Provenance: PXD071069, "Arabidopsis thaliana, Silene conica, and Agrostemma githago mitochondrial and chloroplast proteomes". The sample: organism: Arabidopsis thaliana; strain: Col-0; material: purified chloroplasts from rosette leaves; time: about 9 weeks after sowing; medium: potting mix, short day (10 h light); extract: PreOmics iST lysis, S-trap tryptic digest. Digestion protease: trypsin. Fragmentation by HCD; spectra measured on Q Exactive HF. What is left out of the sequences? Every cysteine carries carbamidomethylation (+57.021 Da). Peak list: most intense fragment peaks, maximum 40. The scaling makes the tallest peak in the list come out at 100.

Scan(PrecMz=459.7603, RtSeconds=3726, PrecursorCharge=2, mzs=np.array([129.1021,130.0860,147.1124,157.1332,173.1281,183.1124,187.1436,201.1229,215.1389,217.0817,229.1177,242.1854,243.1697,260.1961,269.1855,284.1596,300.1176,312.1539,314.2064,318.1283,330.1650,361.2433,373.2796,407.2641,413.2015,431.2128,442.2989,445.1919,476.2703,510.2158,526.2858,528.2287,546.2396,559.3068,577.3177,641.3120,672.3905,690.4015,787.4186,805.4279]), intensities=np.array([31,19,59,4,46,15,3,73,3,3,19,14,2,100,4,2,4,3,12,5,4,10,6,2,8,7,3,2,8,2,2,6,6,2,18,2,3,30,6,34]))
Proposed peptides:
1. LDLTDTIK	confident, 99%
Chemical formula: C40H71N9O15
Theoretical neutral mass: 917.5070 Da
Precursor error: -1.0 ppm
Intensity explained: 82%
Cleavages seen: 7 of 7
Order not shown by the fragments: none
Matched peaks:
129.1021 → y_1-H2O
130.0860 → y_1-NH3
147.1124 → y_1
187.1436 → int. LT-CO
201.1229 → a_2
215.1389 → int. LT
217.0817 → int. TD
229.1177 → b_2
242.1854 → y_2-H2O
243.1697 → y_2-NH3
260.1961 → y_2
300.1176 → int. TDT-H2O
312.1539 → int. DLT-H2O
314.2064 → a_3
318.1283 → int. TDT
330.1650 → int. DLT
361.2433 → y_3
431.2128 → int. LTDT
445.1919 → int. DLTD
476.2703 → y_4
559.3068 → y_5-H2O
577.3177 → y_5
641.3120 → b_6-H2O
672.3905 → y_6-H2O
690.4015 → y_6
787.4186 → y_7-H2O
805.4279 → y_7